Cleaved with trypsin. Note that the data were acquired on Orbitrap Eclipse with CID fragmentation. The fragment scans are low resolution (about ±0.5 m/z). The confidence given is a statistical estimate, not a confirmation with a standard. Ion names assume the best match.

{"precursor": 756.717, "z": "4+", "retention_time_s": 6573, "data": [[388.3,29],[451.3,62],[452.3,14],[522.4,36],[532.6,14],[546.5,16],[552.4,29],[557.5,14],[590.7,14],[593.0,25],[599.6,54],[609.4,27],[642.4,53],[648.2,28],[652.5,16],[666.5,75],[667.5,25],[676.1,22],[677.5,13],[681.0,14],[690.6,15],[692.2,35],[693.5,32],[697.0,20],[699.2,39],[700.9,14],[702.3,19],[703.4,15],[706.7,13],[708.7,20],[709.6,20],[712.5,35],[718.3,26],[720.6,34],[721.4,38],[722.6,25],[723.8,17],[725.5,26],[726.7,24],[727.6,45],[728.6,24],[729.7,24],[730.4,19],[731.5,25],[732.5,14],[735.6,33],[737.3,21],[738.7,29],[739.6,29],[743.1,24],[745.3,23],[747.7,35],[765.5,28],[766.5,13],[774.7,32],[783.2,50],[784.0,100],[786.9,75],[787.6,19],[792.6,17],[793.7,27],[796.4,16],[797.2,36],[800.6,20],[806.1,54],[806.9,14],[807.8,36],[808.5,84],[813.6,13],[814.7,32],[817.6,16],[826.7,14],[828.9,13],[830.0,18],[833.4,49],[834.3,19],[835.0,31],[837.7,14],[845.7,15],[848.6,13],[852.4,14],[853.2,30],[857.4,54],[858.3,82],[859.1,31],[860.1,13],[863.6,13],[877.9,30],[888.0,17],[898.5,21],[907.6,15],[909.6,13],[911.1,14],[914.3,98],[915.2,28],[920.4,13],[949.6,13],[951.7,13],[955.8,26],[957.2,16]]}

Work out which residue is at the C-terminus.
It is lysine (K).

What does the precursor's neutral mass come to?
The calculation (m/z − 1.00728) × 4 returns 3022.839 Da.

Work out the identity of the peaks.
{"451.3": "y1", "452.3": "y1 iso1", "522.4": "y2", "609.4": "y3", "642.4": "b10++", "666.5": "y4", "667.5": "y4 iso1", "699.2": "b11++", "727.6": "b12++", "731.5": "b4", "732.5": "b4 iso1", "765.5": "y5", "766.5": "y5 iso1", "784.0": "b13++", "814.7": "y10++", "857.4": "b14++", "914.3": "b15++"}

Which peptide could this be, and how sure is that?
[+304.2071]-AVQQPDGLAVLGIFLK[+304.2071]VGSAK[+304.2071] (prob. 99%)

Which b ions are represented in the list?
b4, b10, b11, b12, b13, b14 and b15.

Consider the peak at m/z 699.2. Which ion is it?
m/z 699.2 corresponds to b11++, i.e. the first 11 residues (AVQQPDGLAVL), charge 2+.

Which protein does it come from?
Carbonic anhydrase 2 (CA2, P00918), residues 133 to 153.

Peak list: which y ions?
y1, y2, y3, y4, y5 and y10.